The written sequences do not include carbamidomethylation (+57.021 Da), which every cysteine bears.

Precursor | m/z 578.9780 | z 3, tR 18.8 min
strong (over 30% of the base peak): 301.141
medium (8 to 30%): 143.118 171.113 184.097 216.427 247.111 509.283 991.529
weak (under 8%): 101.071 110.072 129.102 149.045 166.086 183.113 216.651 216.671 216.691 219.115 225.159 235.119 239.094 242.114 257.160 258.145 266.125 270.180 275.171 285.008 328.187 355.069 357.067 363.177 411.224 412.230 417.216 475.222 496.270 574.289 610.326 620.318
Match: GLVM(+15.99)VK(+100.02)PGSIQPHQK, almost certain, 99%
Calculated mass: 1733.9134 Da
Mass error: -0.7 ppm
Protein's organism: Mus musculus
Order taken from the database: G1-L2, P7-Q11, Q14-K15
Explained peaks:
- 275.171: y2
- 412.230: y3
- 509.283: y4
- 991.529: y9
- 496.270: y9^2
- 610.326: y10^2
- 171.113: b2
- 270.180: b3
- 417.216: b4
- 129.102: y1-H2O
- 257.160: y2-H2O
- 258.145: y2-NH3
- 620.318: y5-NH3
- 143.118: a2
- 242.114: int. PGS
- 363.177: int. QPH
- 475.222: int. M(+15.99)VK(+100.02)
- 574.289: int. VM(+15.99)VK(+100.02)
- 101.071: imm(Q)
- 110.072: imm(H)

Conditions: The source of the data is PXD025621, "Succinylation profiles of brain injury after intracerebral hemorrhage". The sample is from Mus musculus. Sample details: strain: C57BL/6; material: brain tissue; treatment: sham (saline injection); time: 3 days after surgery; extract: succinyllysine-enriched peptides. The proteins underwent trypsin digestion. These are HCD spectra acquired on Q Exactive HF.